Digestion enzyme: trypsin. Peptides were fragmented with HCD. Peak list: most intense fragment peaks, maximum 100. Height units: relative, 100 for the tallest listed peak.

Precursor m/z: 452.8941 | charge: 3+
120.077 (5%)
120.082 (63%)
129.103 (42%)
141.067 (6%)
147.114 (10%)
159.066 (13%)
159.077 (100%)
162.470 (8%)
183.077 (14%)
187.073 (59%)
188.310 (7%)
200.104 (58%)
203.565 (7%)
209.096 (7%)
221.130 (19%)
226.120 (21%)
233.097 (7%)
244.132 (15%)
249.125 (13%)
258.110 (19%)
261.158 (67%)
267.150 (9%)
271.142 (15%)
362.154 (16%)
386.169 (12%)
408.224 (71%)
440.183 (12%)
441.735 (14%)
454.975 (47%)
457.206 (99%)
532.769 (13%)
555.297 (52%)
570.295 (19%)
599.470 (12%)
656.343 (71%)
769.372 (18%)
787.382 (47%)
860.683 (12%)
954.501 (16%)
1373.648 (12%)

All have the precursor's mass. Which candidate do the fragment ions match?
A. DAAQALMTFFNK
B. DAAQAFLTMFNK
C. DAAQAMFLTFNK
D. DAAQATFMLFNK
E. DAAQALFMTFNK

A, that is, DAAQALMTFFNK. Ion types: b and y; matched: 11 for A, 7 for B, 7 for C, 7 for D and 9 for E.

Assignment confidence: 99%
Matched peaks: 159.077 is a2, 457.206 is b5, 656.343 is y5, 408.224 is y3, 261.158 is y2, 120.082 is F immonium, 187.073 is b2, 200.104 is internal AQ, 555.297 is y4, 787.382 is y6, 129.103 is y1-H2O, 570.295 is b6, 258.110 is b3, 221.130 is internal TF-CO, 769.372 is y6-H2O, 244.132 is y2-NH3, 271.142 is internal AAQ, 441.735 is y7-H2O²⁺, 249.125 is internal TF, 440.183 is b5-NH3, 386.169 is b4, 147.114 is y1, 233.097 is internal MT